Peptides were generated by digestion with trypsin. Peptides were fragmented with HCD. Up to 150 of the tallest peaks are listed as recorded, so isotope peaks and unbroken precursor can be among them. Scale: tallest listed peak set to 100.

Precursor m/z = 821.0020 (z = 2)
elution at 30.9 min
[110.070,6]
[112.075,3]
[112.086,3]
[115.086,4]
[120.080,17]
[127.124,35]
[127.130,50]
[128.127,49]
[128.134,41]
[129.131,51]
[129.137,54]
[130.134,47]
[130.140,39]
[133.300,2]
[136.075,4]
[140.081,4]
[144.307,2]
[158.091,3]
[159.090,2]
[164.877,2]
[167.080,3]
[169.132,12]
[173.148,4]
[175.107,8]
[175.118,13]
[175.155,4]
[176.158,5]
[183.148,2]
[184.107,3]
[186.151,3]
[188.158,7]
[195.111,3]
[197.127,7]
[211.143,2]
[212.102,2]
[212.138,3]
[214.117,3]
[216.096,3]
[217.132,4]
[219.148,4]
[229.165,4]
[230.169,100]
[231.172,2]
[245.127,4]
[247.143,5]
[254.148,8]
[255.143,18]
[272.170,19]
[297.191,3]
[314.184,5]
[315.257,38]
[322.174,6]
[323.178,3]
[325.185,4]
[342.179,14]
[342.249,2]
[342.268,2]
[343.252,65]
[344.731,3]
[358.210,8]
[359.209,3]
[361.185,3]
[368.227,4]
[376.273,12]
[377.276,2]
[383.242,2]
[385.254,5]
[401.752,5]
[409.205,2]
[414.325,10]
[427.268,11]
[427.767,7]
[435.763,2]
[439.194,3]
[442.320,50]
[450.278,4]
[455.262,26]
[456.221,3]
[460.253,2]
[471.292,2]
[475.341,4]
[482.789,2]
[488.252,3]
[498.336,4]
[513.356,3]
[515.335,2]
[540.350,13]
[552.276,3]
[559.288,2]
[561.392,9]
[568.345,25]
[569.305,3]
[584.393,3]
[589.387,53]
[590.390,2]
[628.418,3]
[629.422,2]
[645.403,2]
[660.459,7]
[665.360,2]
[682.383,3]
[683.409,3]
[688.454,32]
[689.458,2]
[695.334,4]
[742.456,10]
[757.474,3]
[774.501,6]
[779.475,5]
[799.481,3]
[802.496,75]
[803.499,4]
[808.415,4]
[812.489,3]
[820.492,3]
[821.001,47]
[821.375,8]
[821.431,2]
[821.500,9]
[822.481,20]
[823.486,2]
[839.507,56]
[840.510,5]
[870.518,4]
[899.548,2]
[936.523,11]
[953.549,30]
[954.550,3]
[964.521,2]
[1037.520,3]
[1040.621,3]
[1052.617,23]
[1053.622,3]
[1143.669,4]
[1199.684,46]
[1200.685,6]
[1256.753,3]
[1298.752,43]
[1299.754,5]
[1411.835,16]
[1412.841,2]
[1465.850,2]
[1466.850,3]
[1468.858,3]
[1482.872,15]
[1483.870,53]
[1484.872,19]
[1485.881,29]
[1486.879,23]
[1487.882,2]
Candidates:
1) (tmt)-LVFVNPPFLLPR, probability 0.99
Modifications: a TMT 6/10/11-plex tag on the N-terminus | Matched intensity: 74% | Backbone bonds with an ion: 11 of 11
Peaks accounted for:
- 112.086: imm R-NH3
- 120.080: imm F
- 127.124: reporter ion
- 127.130: reporter ion
- 128.127: reporter ion
- 128.134: reporter ion
- 129.131: reporter ion
- 129.137: reporter ion
- 130.134: reporter ion
- 130.140: reporter ion
- 158.091: y1-NH3
- 175.118: y1
- 183.148: int LP-CO
- 184.107: int NP-CO
- 195.111: int PP
- 211.143: int LP
- 212.102: int NP
- 214.117: int VN
- 217.132: int PF-CO
- 219.148: int VF-CO
- 230.169: cleaved tag
- 231.172: cleaved tag isotope
- 245.127: int PF
- 247.143: int VF
- 255.143: y2-NH3
- 272.170: y2
- 315.257: a1
- 342.179: int PPF
- 343.252: b1
- 358.210: int PFL
- 361.185: int FVN
- 368.227: y3-NH3
- 385.254: y3
- 414.325: a2
- 442.320: b2
- 455.262: int PPFL
- 456.221: int NPPF
- 460.253: int VFVN
- 471.292: int PFLL
- 498.336: y4
- 561.392: a3
- 568.345: int PPFLL
- 589.387: b3
- 590.390: b3 isotope
- 645.403: y5
- 660.459: a4
- 688.454: b4
- 689.458: b4 isotope
- 742.456: y6
- 774.501: a5
- 802.496: b5
- 803.499: b5 isotope
- 812.489: parent-NH3(2+)
- 821.001: parent(2+)
- 821.500: parent(2+) isotope
- 839.507: y7
- 840.510: y7 isotope
- 899.548: b6
- 936.523: y8-NH3
- 953.549: y8
- 954.550: y8 isotope
- 1052.617: y9
- 1053.622: y9 isotope
- 1143.669: b8
- 1199.684: y10
- 1200.685: y10 isotope
- 1256.753: b9
- 1298.752: y11
- 1299.754: y11 isotope